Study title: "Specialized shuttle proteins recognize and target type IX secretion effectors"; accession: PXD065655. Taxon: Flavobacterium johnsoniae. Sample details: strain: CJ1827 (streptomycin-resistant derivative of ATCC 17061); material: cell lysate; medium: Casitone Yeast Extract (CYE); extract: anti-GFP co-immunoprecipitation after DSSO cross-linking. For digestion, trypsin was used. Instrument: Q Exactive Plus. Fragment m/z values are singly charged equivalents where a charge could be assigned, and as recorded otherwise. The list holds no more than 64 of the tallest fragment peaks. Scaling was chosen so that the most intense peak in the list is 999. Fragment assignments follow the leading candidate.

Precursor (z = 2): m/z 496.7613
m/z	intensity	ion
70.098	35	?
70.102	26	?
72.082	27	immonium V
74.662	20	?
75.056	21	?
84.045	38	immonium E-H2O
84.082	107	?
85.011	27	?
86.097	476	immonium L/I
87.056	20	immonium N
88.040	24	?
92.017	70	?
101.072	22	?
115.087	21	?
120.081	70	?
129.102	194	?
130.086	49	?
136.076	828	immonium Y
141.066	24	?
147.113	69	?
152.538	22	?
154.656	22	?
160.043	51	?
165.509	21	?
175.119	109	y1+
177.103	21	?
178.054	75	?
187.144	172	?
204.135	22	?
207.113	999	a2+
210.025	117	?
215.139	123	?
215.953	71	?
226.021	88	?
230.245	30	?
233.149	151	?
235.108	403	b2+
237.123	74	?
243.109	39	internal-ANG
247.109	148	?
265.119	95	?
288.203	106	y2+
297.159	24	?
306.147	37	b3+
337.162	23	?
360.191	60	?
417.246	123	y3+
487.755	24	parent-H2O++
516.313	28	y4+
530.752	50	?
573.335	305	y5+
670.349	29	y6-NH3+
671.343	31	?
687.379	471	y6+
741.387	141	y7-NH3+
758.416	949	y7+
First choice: AYANGVELR
P(correct): 0.99
PTMs: none
Theoretical neutral mass: 991.5087 Da
Precursor mass error: -0.7 ppm
Explained intensity: 69%
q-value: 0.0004
Precursor neutral mass: 991.508 Da
Stretches of unproven order: A1-Y2